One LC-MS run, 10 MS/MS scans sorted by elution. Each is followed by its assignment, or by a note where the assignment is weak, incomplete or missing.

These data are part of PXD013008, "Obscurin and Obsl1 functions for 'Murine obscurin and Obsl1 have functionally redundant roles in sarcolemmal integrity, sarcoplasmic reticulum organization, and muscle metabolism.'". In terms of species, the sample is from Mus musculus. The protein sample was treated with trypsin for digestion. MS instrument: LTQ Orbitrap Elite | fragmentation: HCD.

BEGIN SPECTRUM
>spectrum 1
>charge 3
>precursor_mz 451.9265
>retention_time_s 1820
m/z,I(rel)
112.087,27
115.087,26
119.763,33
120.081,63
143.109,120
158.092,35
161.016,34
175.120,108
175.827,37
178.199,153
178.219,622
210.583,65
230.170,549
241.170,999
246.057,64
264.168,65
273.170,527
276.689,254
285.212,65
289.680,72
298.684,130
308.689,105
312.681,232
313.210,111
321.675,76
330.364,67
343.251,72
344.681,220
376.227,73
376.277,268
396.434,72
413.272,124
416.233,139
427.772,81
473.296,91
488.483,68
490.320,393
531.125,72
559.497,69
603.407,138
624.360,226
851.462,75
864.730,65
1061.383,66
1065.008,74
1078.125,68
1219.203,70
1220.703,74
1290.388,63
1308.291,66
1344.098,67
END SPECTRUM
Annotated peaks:
m/z 376.277: y(1)+ +K(+229.16)
m/z 624.360: y(3)+ +TM(+15.99)
m/z 312.681: y(3)++
m/z 343.251: b(1)+ +(+229.16)-L
m/z 230.170: cleaved tag
Top hit: (+229.16)-LIC(+57.02)NTM(+15.99)K(+229.16), 85%
Modifications: a TMT 6/10/11-plex tag on the N-terminus, carbamidomethylation on C3, oxidation on M6 and a TMT 6/10/11-plex tag on K7; Elemental formula: C52[13C]8H106N12[15N]2O16S2; Monoisotopic mass: 1352.7562 Da; Protein match: Ral GTPase-activating protein subunit alpha-1 (Ralgapa1, Q6GYP7); Residues the ladder does not order: I2-N4, T5-M6

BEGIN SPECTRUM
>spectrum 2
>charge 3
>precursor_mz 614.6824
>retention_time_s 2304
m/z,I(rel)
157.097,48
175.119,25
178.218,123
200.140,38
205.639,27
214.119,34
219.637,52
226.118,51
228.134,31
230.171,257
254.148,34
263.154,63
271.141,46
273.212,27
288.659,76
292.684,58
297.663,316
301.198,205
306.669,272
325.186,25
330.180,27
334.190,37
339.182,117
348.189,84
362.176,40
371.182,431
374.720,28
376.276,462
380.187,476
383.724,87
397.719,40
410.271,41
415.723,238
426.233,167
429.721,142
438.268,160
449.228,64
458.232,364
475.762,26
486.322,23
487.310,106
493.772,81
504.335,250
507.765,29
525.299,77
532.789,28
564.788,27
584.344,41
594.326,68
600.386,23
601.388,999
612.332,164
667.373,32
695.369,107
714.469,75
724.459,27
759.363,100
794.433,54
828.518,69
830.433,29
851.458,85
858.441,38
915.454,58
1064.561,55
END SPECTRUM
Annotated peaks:
m/z 376.276: y(1)+ +K(+229.16)
m/z 504.335: y(2)+ +Q
m/z 601.388: y(3)+ +P
m/z 301.198: y(3)++
m/z 714.469: y(4)+ +L
m/z 828.518: y(5)+ +N
m/z 438.268: b(2)+ +(+229.16)-AH
m/z 219.637: b(2)++
m/z 525.299: b(3)+ +S
m/z 263.154: b(3)++
m/z 612.332: b(4)+ +S
m/z 306.669: b(4)++
m/z 759.363: b(5)+ +M(+15.99)
m/z 380.187: b(5)++
m/z 858.441: b(6)+ +V
m/z 429.721: b(6)++
m/z 915.454: b(7)+ +G
m/z 458.232: b(7)++
m/z 507.765: b(8)++ +V
m/z 564.788: b(9)++ +N
m/z 486.322: y(2)-H2O+
m/z 487.310: y(2)-NH3+
m/z 292.684: y(3)-NH3++
m/z 254.148: b(3)-H2O++
m/z 594.326: b(4)-H2O+
m/z 297.663: b(4)-H2O++
m/z 695.369: b(5)-CH4SO+
m/z 371.182: b(5)-H2O++
m/z 794.433: b(6)-CH4SO+
m/z 851.458: b(7)-CH4SO+
m/z 449.228: b(7)-H2O++
m/z 273.212: a(1)+
m/z 410.271: a(2)+
m/z 157.097: int(VG)
m/z 200.140: int(NL-CO)
m/z 214.119: int(VN)
m/z 226.118: int(PQ)
m/z 228.134: int(NL)
m/z 271.141: int(GVN)
m/z 325.186: int(NLP)
m/z 230.171: cleaved tag
Top hit: (+229.16)-AHSSM(+15.99)VGVNLPQK(+229.16), 99%
Modifications: a TMT 6/10/11-plex tag on the N-terminus, oxidation on M5 and a TMT 6/10/11-plex tag on K13; Elemental formula: C74[13C]8H138N20[15N]2O23S; Monoisotopic mass: 1841.0235 Da; Protein match: Phosphoglycerate kinase 1 (Pgk1, P09411); Residues the ladder does not order: A1-H2

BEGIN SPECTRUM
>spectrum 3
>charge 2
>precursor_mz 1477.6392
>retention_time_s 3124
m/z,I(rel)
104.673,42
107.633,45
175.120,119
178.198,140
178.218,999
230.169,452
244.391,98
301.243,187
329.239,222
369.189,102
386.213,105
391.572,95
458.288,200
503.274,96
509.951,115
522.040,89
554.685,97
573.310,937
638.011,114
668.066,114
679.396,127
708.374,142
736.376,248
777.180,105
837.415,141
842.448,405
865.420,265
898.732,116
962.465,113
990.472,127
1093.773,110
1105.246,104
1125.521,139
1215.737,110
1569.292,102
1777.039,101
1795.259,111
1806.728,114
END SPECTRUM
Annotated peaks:
m/z 175.120: y(1)+ +R
m/z 386.213: y(3)+ +PN
m/z 329.239: b(1)+ +(+229.16)-V
m/z 458.288: b(2)+ +E
m/z 573.310: b(3)+ +D
m/z 736.376: b(4)+ +Y
m/z 865.420: b(5)+ +E
m/z 962.465: b(6)+ +P
m/z 1125.521: b(7)+ +Y
m/z 369.189: y(3)-NH3+
m/z 679.396: y(6)-CH4SO+
m/z 301.243: a(1)+
m/z 230.169: cleaved tag
Top hit: (+229.16)-VEDYEPYPDDGM(+15.99)GYGDYPM(+15.99)LPNR, 90%
Modifications: a TMT 6/10/11-plex tag on the N-terminus, oxidation on M12 and oxidation on M19; Elemental formula: C127[13C]4H185N28[15N]O45S2; Monoisotopic mass: 2953.2625 Da; Residues the ladder does not order: P8-L20, P21-N22

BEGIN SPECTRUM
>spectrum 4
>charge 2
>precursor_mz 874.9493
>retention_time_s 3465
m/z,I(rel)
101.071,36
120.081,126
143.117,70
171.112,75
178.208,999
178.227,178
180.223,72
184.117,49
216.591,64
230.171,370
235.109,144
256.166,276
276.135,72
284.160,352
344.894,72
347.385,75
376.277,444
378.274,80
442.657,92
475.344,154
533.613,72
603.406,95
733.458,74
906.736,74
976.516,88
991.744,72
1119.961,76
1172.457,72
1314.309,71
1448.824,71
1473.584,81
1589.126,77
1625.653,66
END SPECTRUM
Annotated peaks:
m/z 376.277: y(1)+ +K(+229.16)
m/z 475.344: y(2)+ +V
m/z 603.406: y(3)+ +Q
m/z 976.516: y(6)+ +DEE
m/z 284.160: b(3)+ +(+42.01)-AGL
m/z 256.166: a(3)+
m/z 101.071: imm Q
m/z 120.081: imm F
m/z 230.171: cleaved tag
Top hit: (+42.01)-AGLVDFQDEEQVK(+229.16), 90%
Modifications: acetylation on the N-terminus and a TMT 6/10/11-plex tag on K13; Elemental formula: C74[13C]4H122N17[15N]O27; Monoisotopic mass: 1747.8831 Da; Protein match: Cytochrome c oxidase assembly factor 7 (Coa7, Q921H9); Residues the ladder does not order: A1-L3, V4-Q7, D8-E10

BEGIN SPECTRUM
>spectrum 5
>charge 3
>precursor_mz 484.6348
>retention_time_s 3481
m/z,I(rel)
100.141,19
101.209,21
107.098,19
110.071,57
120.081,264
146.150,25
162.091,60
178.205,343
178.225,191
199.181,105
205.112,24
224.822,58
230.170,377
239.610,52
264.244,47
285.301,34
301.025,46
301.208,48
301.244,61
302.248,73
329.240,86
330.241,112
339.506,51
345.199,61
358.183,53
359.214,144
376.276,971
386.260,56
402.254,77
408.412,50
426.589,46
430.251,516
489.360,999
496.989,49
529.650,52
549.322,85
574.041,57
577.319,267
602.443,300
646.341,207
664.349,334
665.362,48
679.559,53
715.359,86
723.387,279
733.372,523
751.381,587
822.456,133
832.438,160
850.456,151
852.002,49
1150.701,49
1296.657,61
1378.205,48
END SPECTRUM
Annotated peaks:
m/z 376.276: y(1)+ +K(+229.16)
m/z 489.360: y(2)+ +I
m/z 602.443: y(3)+ +I
m/z 359.214: b(1)+ +(+229.16)-E
m/z 430.251: b(2)+ +A
m/z 577.319: b(3)+ +F
m/z 664.349: b(4)+ +S
m/z 751.381: b(5)+ +S
m/z 850.456: b(6)+ +V
m/z 386.260: y(5)-NH3++
m/z 646.341: b(4)-H2O+
m/z 733.372: b(5)-H2O+
m/z 832.438: b(6)-H2O+
m/z 402.254: a(2)+
m/z 549.322: a(3)+
m/z 723.387: a(5)+
m/z 822.456: a(6)+
m/z 120.081: imm F
m/z 230.170: cleaved tag
Top hit: (+229.16)-EAFSSVIIK(+229.16), 99%
Modifications: a TMT 6/10/11-plex tag on the N-terminus and a TMT 6/10/11-plex tag on K9; Elemental formula: C62[13C]8H116N12[15N]2O18; Monoisotopic mass: 1450.8801 Da; Protein match: Titin (Ttn, A2ASS6); Residues the ladder does not order: none

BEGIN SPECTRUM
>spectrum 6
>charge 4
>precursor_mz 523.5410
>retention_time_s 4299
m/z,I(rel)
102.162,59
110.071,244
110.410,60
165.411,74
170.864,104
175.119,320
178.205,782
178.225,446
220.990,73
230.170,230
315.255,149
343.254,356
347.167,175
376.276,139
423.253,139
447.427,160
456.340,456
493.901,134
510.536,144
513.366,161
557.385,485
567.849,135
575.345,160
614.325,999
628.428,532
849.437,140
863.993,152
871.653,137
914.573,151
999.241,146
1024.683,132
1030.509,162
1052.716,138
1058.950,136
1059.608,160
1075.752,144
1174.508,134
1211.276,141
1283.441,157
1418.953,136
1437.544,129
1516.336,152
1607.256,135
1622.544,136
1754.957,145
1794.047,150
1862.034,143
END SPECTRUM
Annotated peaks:
m/z 175.119: y(1)+ +R
m/z 347.167: y(3)+ +GD
m/z 614.325: y(6)+ +PAV
m/z 343.254: b(1)+ +(+229.16)-L
m/z 456.340: b(2)+ +I
m/z 557.385: b(3)+ +T
m/z 628.428: b(4)+ +A
m/z 863.993: b(15)-H2O++
m/z 315.255: a(1)+
m/z 110.071: imm H
m/z 230.170: cleaved tag
Top hit: (+229.16)-LITAIGDVVNHDPAVGDR, 90%
Modifications: a TMT 6/10/11-plex tag on the N-terminus; Elemental formula: C88[13C]4H152N25[15N]O29; Monoisotopic mass: 2090.1323 Da; Protein match: Glycogen phosphorylase, muscle form (Pygm, Q9WUB3); Residues the ladder does not order: I5-D12, P13-V15, G16-D17

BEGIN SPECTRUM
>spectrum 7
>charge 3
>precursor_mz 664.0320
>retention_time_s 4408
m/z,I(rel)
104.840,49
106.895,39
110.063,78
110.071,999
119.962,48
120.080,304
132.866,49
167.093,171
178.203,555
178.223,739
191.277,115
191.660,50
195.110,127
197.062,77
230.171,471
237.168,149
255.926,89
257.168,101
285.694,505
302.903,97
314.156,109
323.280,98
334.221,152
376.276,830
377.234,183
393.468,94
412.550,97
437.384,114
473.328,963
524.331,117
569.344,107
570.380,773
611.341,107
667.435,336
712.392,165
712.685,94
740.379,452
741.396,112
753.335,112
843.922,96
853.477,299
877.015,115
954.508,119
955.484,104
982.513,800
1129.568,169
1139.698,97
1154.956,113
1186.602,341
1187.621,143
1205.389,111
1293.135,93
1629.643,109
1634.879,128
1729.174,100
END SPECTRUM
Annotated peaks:
m/z 376.276: y(1)+ +K(+229.16)
m/z 473.328: y(2)+ +P
m/z 237.168: y(2)++
m/z 570.380: y(3)+ +P
m/z 285.694: y(3)++
m/z 667.435: y(4)+ +P
m/z 334.221: y(4)++
m/z 377.234: b(1)+ +(+229.16)-F
m/z 611.341: b(3)+ +FS
m/z 740.379: b(4)+ +E
m/z 853.477: b(5)+ +L
m/z 982.513: b(6)+ +E
m/z 1129.568: b(7)+ +F
m/z 1186.602: b(8)+ +G
m/z 712.392: a(4)+
m/z 954.508: a(6)+
m/z 110.071: imm H
m/z 120.080: imm F
m/z 230.171: cleaved tag
Top hit: (+229.16)-FFSELEFGHPPPK(+229.16), 99%
Modifications: a TMT 6/10/11-plex tag on the N-terminus and a TMT 6/10/11-plex tag on K13; Elemental formula: C91[13C]8H142N18[15N]2O23; Monoisotopic mass: 1989.0766 Da; Residues the ladder does not order: F2-S3

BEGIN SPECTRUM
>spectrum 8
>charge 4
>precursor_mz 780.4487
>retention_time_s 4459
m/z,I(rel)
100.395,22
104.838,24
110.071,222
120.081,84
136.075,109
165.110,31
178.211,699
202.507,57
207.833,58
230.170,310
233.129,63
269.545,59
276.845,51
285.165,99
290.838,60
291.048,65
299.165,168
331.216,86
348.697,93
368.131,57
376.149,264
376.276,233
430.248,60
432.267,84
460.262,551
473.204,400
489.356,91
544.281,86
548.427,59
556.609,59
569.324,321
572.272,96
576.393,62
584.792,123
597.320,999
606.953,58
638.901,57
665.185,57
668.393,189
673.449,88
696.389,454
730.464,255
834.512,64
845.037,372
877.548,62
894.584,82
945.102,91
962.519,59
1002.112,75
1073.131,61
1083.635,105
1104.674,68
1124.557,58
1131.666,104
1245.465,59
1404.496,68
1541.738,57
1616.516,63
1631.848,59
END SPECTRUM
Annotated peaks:
m/z 376.276: y(1)+ +K(+229.16)
m/z 489.356: y(2)+ +L
m/z 576.393: y(3)+ +S
m/z 673.449: y(4)+ +P
m/z 730.464: y(5)+ +G
m/z 331.216: b(1)+ +(+229.16)-T
m/z 460.262: b(2)+ +E
m/z 597.320: b(3)+ +H
m/z 299.165: b(3)++
m/z 696.389: b(4)+ +V
m/z 348.697: b(4)++
m/z 584.792: b(8)++
m/z 432.267: a(2)+
m/z 569.324: a(3)+
m/z 668.393: a(4)+
m/z 376.149: int(PYD)
m/z 473.204: int(PPYD)
m/z 572.272: int(PPYDV)
m/z 110.071: imm H
m/z 136.075: imm Y
m/z 230.170: cleaved tag
Top hit: (+229.16)-TEHVPPYDVVPSM(+15.99)RPIILVGPSLK(+229.16), 90%
Modifications: a TMT 6/10/11-plex tag on the N-terminus, oxidation on M13 and a TMT 6/10/11-plex tag on K24; Elemental formula: C138[13C]8H238N32[15N]2O38S; Monoisotopic mass: 3117.7666 Da; Protein match: Voltage-dependent L-type calcium channel subunit beta-1 (Cacnb1, Q8R3Z5); Residues the ladder does not order: P5-D8, V9-V19

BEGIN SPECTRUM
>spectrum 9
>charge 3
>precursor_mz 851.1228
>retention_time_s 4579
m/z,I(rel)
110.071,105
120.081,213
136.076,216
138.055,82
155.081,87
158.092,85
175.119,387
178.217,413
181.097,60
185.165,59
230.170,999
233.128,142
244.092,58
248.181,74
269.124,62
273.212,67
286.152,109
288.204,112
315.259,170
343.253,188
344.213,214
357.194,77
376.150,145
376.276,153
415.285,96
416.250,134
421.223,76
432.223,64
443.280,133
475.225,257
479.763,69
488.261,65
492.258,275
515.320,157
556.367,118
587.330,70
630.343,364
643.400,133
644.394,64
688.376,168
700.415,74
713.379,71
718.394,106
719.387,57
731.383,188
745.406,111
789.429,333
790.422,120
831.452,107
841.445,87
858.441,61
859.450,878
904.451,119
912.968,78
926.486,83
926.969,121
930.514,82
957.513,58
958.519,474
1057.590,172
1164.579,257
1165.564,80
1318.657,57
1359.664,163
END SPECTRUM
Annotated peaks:
m/z 175.119: y(1)+ +R
m/z 488.261: y(4)+ +GQQ
m/z 587.330: y(5)+ +V
m/z 700.415: y(6)+ +L
m/z 344.213: b(1)+ +(+229.16)-N
m/z 443.280: b(2)+ +V
m/z 556.367: b(3)+ +L
m/z 643.400: b(4)+ +S
m/z 926.486: b(14)++
m/z 158.092: y(1)-NH3+
m/z 286.152: y(2)-NH3+
m/z 415.285: a(2)+
m/z 120.081: imm F
m/z 230.170: cleaved tag
Top hit: (+229.16)-NVLSLTDRGEFFNELVGQQR, 90%
Modifications: a TMT 6/10/11-plex tag on the N-terminus; Elemental formula: C109[13C]4H180N31[15N]O35; Monoisotopic mass: 2550.3393 Da; Protein match: Integrin beta-1 (Itgb1, P09055); Residues the ladder does not order: L5-E14, G17-Q19
Likely also present: (+229.16)-WVDTQVVLAM(+15.99)PYDTPVPGYR, 3+, precursor 851.44. Ions: y(4)+ 492.258, b(2)+ 515.320, b(3)+ 630.343, y(6)+ 688.376, y(7)+ 789.429, b(5)+ 859.450, y(8)+ 904.451, b(6)+ 958.519, b(7)+ 1057.590, y(10)+ 1164.579

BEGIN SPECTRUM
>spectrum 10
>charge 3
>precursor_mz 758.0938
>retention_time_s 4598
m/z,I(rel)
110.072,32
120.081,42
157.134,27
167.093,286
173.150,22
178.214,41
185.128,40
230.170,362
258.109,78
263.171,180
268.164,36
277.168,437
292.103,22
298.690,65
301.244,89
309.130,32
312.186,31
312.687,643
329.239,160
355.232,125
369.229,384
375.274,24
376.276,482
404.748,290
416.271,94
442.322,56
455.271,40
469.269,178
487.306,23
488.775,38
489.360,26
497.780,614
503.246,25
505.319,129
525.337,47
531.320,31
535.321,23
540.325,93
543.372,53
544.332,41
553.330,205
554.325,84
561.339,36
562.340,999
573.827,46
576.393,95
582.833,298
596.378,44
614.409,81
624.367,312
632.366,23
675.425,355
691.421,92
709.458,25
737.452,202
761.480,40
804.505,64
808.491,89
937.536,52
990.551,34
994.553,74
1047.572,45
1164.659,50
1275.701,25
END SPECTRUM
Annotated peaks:
m/z 376.276: y(1)+ +K(+229.16)
m/z 489.360: y(2)+ +I
m/z 455.271: y(5)++ +EQY
m/z 554.325: y(7)++ +TP
m/z 488.775: b(4)-NH3++
m/z 1047.572: b(5)-NH3+
m/z 230.170: cleaved tag
Top hit: (+229.16)-M(+15.99)K(+229.16)VC(+57.02)ATTPEQYIK(+229.16), 60%; else (+229.16)-YGSSLTVHQRIHTGEK(+229.16) at M+1, 10%